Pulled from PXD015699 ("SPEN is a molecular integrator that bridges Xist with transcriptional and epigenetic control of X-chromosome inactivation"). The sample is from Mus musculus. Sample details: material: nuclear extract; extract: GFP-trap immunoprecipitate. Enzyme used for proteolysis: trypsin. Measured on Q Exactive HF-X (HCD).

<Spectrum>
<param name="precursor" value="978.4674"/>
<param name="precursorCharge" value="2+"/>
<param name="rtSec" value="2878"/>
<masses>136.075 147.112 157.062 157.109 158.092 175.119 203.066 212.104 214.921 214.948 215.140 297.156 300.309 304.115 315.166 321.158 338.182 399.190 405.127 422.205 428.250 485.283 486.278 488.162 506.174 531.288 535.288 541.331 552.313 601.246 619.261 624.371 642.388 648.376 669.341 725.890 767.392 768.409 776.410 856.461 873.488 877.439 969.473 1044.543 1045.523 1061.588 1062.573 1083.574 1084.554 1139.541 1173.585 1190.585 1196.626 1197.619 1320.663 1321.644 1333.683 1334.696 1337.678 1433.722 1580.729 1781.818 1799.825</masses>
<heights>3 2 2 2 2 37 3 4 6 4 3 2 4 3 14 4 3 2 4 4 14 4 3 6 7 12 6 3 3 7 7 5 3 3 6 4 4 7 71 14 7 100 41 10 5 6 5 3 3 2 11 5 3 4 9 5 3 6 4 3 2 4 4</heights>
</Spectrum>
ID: SDSDTLFETSPSSVATRR
Chance of being right: 90%
Formula: C80H130N24O33 | Theoretical neutral mass: 1954.9232 Da | Precursor mass error: -1.5 ppm | Share of listed intensity explained: 70% | Source protein: DNA (cytosine-5)-methyltransferase (Dnmt1, Q3UHZ3) | Position in protein: 140-157 | Taxon: Mus musculus | Neutral mass: 1954.920 Da | Order not shown by the fragments: S1-D2, S3-D4, F7-E8, T9-S10, P11-R17
Peak labels: 175.119 is y1 +R; 873.488 is y8; 531.288 is y10 2+ +TS; 1337.678 is y12 +FE; 669.341 is y12 2+; 725.890 is y13 2+ +L; 776.410 is y14 2+ +T; 877.439 is y16 2+ +SD; 203.066 is b2 +SD; 405.127 is b4 +SD; 506.174 is b5 +T; 619.261 is b6 +L; 1781.818 is b17; 157.109 is y1-H2O; 158.092 is y1-NH3; 486.278 is y4-NH3; 856.461 is y8-NH3; 1044.543 is y10-NH3; 1173.585 is y11-NH3; 1320.663 is y12-NH3; 1433.722 is y13-NH3; 488.162 is b5-H2O; 601.246 is b6-H2O; 969.473 is p-H2O 2+; 215.140 is int. TL; 304.115 is int. SDT